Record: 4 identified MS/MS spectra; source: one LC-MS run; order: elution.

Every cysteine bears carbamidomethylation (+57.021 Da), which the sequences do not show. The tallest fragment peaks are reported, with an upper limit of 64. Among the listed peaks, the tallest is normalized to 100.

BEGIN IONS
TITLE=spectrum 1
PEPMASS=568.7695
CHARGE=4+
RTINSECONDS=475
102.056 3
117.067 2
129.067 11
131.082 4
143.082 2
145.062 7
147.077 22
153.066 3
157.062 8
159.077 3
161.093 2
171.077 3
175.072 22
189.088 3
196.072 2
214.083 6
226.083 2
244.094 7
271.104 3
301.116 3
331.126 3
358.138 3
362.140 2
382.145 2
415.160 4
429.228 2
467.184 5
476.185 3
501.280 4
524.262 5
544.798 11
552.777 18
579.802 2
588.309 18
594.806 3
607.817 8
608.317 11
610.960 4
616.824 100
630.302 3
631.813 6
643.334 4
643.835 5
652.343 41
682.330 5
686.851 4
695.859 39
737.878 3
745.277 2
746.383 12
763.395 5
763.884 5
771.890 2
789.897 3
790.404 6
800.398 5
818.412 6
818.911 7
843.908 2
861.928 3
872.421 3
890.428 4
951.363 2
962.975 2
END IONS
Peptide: SSSSGSGSGSTSAGSSSPGARRETK
Estimated confidence: 99%
Fragment ions: y12²⁺ at 616.824, y13²⁺ at 652.343, y14²⁺ at 695.859, b2 at 175.072, a2 at 147.077, y11²⁺ at 588.309, y15²⁺ at 746.383, y12-NH3²⁺ at 608.317, int. AG at 129.067, y10²⁺ at 544.798, b2-H2O at 157.062, y12-H2O²⁺ at 607.817, b3-H2O at 244.094, y17²⁺ 13C at 818.911, int. SG at 145.062, y17²⁺ at 818.412, y16²⁺ 13C at 790.404, y13-NH3²⁺ at 643.835, int. SA-CO at 131.082, y14-H2O²⁺ at 686.851, y13-H2O²⁺ at 643.334, y19²⁺ at 890.428, y9²⁺ at 501.280, int. ST-H2O at 171.077, y18²⁺ at 861.928, int. SA at 159.077, Imm-E at 102.056, b4-H2O at 331.126, y16²⁺ at 789.897, y15-NH3²⁺ at 737.878, int. ST at 189.088, int. SG-CO at 117.067, y11-NH3²⁺ at 579.802, int. ST-CO at 161.093, b12-H2O at 951.363

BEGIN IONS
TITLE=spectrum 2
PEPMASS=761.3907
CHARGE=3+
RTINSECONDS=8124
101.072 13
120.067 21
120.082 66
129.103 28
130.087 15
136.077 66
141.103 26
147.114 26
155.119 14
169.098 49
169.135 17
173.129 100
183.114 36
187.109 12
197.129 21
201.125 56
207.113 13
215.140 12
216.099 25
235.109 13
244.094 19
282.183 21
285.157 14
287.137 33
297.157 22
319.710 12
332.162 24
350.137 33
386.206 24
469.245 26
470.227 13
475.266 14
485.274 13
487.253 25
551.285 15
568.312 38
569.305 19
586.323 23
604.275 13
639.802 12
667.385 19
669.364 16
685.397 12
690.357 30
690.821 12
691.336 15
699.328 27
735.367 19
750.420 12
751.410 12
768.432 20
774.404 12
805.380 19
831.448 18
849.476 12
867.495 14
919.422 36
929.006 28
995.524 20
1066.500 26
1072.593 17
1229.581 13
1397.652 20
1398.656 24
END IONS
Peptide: TVTNAVVTVPAYFNDSQRQAT
Estimated confidence: 99%
Fragment ions: a2 at 173.129, Imm-F at 120.082, Imm-Y at 136.077, b2 at 201.125, int. PA at 169.098, b6-H2O at 568.312, b2-H2O at 183.114, y8 at 919.422, int. TNA at 287.137, y6 at 690.357, y12²⁺ at 699.328, int. PA-CO at 141.103, y9 at 1066.500, b5-H2O at 469.245, int. TN at 216.099, b5 at 487.253, int. VTNA at 386.206, y12 13C at 1398.656, int. PAY at 332.162, b6 at 586.323, y1 at 120.067, int. VP at 197.129, b8-H2O at 768.432, y12 at 1397.652, y7 at 805.380, b6-NH3 at 569.305, b7-H2O at 667.385, int. VP-CO at 169.135, b9-H2O at 867.495, y4 at 475.266, int. NAV at 285.157, b5-NH3 at 470.227, int. AY at 235.109, Imm-Q at 101.072, int. AY-CO at 207.113, b7 at 685.397, y12-NH3²⁺ at 690.821

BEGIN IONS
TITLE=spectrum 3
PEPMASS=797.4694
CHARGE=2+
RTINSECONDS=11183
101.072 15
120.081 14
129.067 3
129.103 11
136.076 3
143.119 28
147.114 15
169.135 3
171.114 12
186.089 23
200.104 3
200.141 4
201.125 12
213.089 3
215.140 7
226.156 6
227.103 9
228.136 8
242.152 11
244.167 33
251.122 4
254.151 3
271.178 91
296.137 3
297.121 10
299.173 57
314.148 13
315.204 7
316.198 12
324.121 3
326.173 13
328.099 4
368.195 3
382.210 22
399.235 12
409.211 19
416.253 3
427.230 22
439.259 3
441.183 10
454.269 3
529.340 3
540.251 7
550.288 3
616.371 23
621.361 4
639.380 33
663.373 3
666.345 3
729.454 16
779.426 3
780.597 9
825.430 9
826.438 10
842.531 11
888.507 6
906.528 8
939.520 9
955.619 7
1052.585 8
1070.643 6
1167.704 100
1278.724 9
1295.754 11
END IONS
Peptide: AGGIQPDLLISLTAPK
Estimated confidence: 99%
Fragment ions: y11 at 1167.704, a4 at 271.178, b4 at 299.173, y12-H2O²⁺ at 639.380, y2 at 244.167, int. GI-CO at 143.119, b3 at 186.089, y6 at 616.371, b5 at 427.230, y7 at 729.454, y1 at 147.114, a2 at 101.072, int. PDL at 326.173, a5 at 399.235, int. GI at 171.114, int. IS at 201.125, y8 at 842.531, y1-H2O at 129.103, y12 at 1295.754, int. IQ at 242.152, y12-NH3 at 1278.724, int. GGI at 228.136, y9 at 955.619, int. LT at 215.140, y3 at 315.204, y10 at 1070.643, y2-H2O at 226.156, int. PD at 213.089, y4 at 416.253, b2 at 129.067, y5 at 529.340, int. PDLL at 439.259

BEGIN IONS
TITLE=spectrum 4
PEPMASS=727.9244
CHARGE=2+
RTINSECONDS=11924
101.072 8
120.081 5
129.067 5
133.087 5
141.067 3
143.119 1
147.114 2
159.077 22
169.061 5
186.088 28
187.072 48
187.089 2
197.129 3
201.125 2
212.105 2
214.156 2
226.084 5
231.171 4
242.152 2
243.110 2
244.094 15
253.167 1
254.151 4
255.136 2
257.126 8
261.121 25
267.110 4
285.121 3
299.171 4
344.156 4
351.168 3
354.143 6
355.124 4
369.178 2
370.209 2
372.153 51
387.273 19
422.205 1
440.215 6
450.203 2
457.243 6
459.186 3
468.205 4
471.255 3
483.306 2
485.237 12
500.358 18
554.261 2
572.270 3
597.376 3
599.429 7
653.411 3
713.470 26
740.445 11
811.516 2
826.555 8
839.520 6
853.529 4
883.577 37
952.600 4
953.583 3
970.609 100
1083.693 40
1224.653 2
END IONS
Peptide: DAGQISGLNVLRVI
Estimated confidence: 99%
Fragment ions: y9 at 970.609, b4 at 372.153, b2 at 187.072, y10 at 1083.693, y8 at 883.577, int. GQ at 186.088, y6 at 713.470, a2 at 159.077, y3 at 387.273, y4 at 500.358, b3 at 244.094, b5 at 485.237, int. AGQ at 257.126, y7 at 826.555, Imm-Q at 101.072, y5 at 599.429, a5 at 457.243, b4-H2O at 354.143, b3-H2O at 226.084, int. AG at 129.067, b2-H2O at 169.061, y9-H2O at 952.600, a4 at 344.156, int. GQI at 299.171, y2 at 231.171, b4-NH3 at 355.124, y11-H2O²⁺ at 597.376, b6 at 572.270, y9-NH3 at 953.583, int. QI-CO at 214.156, int. IS at 201.125, int. QI at 242.152, int. NVLR at 483.306, int. AGQI at 370.209, b6-H2O at 554.261, int. GQ 13C at 187.089

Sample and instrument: Derived from Homo sapiens. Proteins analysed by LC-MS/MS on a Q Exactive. The sample: method: Q Exactive, LC-MS/MS. Fragmented using HCD.